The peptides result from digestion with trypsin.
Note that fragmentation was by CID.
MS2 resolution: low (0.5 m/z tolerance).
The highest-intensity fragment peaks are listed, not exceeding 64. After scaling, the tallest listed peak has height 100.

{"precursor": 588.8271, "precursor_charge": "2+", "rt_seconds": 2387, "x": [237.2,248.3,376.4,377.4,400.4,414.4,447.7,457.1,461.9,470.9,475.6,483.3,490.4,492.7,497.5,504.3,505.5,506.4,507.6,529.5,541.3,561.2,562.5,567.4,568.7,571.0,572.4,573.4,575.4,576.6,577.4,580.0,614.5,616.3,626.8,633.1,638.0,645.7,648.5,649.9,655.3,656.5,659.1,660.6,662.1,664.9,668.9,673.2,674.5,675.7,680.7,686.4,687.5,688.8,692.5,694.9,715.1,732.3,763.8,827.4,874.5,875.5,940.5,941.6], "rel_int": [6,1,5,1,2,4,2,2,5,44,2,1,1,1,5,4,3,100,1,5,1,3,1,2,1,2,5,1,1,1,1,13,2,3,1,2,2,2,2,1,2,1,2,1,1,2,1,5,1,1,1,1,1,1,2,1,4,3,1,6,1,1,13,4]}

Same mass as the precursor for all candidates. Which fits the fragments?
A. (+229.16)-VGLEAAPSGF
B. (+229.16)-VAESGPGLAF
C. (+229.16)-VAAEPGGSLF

It is B, (+229.16)-VAESGPGLAF. Count the b and y ions that match: 0 for A, 10 for B and 3 for C.

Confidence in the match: 99%
Explained peaks:
237.2 → y2
504.3 → y5
561.2 → y6
580.0 → prec-H2O²⁺
616.3 → b4
673.2 → b5
827.4 → b7
940.5 → b8
941.6 → b8 iso1